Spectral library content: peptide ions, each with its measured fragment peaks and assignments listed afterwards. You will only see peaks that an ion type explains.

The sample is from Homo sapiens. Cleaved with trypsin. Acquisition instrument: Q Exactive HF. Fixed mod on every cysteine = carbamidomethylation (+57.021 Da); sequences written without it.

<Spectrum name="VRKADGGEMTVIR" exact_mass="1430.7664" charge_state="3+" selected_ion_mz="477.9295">
<mz_array>120.081 488.319 619.360 175.119 387.271 813.419 288.204 104.053 173.129 570.335 271.176 684.376 239.150 102.055 785.427 407.213 201.123 748.397 205.099 730.388 472.259 398.209 656.380 233.095 342.694 455.309 158.092 256.176</mz_array>
<intensity_array>999 408 232 162 157 111 109 105 77 74 70 69 68 62 61 59 46 29 28 26 24 24 22 21 21 20 19 19</intensity_array>
<annotation>"b2-NH3²⁺" "y4" "y5" "y1" "y3" "b8" "y2" "imm M" "TV-CO internal" "b5" "y2-NH3" "b7" "b2-NH3" "imm E" "a8" "b8²⁺" "TV internal" "y6" "MT-CO internal" "y6-H2O" "prec-NH3³⁺" "b8-H2O²⁺" "a7" "MT internal" "b7²⁺" "b4" "y1-NH3" "b2"</annotation>
</Spectrum>
Assignment confidence: 99%

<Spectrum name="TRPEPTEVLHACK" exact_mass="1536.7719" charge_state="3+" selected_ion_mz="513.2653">
<mz_array>484.252 515.239 811.393 110.072 378.179 129.103 258.123 307.143 628.321 241.129 102.055 147.112 682.349 664.342 130.086 209.103 995.549 856.425 1023.530 199.106 227.101 258.153</mz_array>
<intensity_array>999 608 577 551 544 459 420 400 348 321 321 175 167 139 125 117 106 106 103 99 93 85</intensity_array>
<annotation>"b4" "y4" "b7" "imm H" "y3" "y1-H2O" "y4²⁺" "y2" "y5" "b2-NH3" "imm E" "y1" "b6" "b6-H2O" "y1-NH3" "HA internal" "a9" "y7" "b9" "PT internal" "PE internal" "b2"</annotation>
</Spectrum>
Assignment confidence: 99%